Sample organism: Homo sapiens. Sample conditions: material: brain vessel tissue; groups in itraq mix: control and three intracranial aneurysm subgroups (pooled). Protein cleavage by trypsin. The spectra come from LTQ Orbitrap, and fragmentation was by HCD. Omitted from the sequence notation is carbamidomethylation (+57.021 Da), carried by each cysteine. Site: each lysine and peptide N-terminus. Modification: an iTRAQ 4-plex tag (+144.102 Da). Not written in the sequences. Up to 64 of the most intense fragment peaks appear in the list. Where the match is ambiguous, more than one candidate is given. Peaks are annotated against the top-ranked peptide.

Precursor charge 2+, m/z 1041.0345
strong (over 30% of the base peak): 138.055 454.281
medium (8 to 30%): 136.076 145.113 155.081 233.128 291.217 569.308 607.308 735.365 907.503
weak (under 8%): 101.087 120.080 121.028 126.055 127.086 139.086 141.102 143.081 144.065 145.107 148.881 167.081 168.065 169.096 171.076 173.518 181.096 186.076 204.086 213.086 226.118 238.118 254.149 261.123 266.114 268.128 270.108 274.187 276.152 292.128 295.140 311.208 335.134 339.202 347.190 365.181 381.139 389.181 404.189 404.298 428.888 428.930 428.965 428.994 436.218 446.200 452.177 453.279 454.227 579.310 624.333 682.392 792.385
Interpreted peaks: 291.217 is y(1) | 454.281 is y(2) | 569.308 is y(3) | 682.392 is y(4) | 907.503 is y(7) | 276.152 is b(1) | 347.190 is b(2) | 607.308 is b(4) | 735.365 is b(5) | 792.385 is b(6) | 274.187 is y(1)-NH3 | 579.310 is a(4) | 127.086 is internal GP-CO | 141.102 is internal AP-CO | 155.081 is internal GP | 169.096 is internal AP | 213.086 is internal PD | 226.118 is internal PGA | 233.128 is internal PY-CO | 254.149 is internal VPG | 261.123 is internal PY | 270.108 is internal GPD | 292.128 is internal YQ | 339.202 is internal PGAL | 389.181 is internal PYQ | 136.076 is imm. Y
Proposed sequence: MAPYQGPDAVPGALDYK
ID confidence: secure
Mods: only the fixed ones
Chemical formula: C89[13C]6H145N21[15N]2O27S
Matched intensity: 60%
Backbone bonds with an ion: 10 of 16
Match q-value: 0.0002
From protein: Alpha-actinin-4 (ACTN4, O43707)
Residues: 883-899
Neutral mass: 2080.054 Da